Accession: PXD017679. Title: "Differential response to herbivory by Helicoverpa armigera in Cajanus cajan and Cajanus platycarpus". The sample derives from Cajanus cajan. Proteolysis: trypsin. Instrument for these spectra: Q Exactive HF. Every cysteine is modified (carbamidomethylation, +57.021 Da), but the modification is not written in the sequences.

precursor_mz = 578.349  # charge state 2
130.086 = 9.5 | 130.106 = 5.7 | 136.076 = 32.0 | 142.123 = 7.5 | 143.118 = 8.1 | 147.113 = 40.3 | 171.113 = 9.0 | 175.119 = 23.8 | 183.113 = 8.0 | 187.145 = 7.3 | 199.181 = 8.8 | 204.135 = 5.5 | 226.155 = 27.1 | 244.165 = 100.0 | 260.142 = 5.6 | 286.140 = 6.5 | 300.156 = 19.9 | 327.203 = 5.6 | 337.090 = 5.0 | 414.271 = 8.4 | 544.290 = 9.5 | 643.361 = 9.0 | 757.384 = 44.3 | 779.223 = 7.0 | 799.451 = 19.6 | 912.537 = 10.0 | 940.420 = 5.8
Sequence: KMNVAVVGIPK - very strong, 99%
Elemental formula: C52H94N14O13S
Calculated monoisotopic mass: 1154.6846 Da
Backbone bonds with an ion: 7 of 10
Protein's organism: Cajanus cajan
Order not shown by the fragments: K1-M2, N3-A5
Peak assignments:
* 147.113 = y1
* 244.165 = y2
* 414.271 = y4
* 260.142 = b2
* 544.290 = b5
* 643.361 = b6
* 799.451 = b8
* 912.537 = b9
* 130.086 = y1-NH3
* 226.155 = y2-H2O
* 143.118 = internal VA-CO
* 171.113 = internal VA
* 327.203 = internal AVVG